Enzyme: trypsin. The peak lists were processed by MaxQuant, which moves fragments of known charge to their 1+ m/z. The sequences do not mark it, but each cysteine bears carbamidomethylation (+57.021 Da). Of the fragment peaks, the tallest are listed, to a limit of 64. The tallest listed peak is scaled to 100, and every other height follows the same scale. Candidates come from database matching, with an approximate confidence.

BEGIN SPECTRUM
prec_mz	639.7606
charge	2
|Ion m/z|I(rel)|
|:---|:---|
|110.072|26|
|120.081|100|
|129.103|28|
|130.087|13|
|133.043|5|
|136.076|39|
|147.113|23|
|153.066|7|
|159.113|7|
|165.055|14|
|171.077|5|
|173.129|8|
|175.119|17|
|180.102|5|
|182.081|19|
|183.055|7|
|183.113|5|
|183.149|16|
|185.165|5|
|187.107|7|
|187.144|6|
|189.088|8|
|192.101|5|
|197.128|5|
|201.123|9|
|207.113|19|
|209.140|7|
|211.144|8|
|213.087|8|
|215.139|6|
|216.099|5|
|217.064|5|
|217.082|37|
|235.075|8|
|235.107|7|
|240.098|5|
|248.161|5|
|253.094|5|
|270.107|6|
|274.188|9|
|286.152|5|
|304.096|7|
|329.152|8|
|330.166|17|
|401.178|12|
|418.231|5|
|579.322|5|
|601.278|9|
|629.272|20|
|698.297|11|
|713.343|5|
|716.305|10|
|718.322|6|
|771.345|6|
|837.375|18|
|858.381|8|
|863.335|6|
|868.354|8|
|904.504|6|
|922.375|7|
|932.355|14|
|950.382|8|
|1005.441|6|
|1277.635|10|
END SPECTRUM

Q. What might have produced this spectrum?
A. ERDPMSM(+15.99)SFY - confident, 99%

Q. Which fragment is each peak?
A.
182.081 y1
329.152 y2
286.152 b2
401.178 b3
629.272 b5
716.305 b6
863.335 b7
950.382 b8
698.297 b6-H2O
932.355 b8-H2O
601.278 a5
922.375 a8
120.081 Imm-F
136.076 Imm-Y

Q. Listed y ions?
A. y1 and y2.

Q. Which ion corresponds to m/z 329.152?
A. mz=329.152; ion=y2; description=the last 2 residues (FY), charge 1+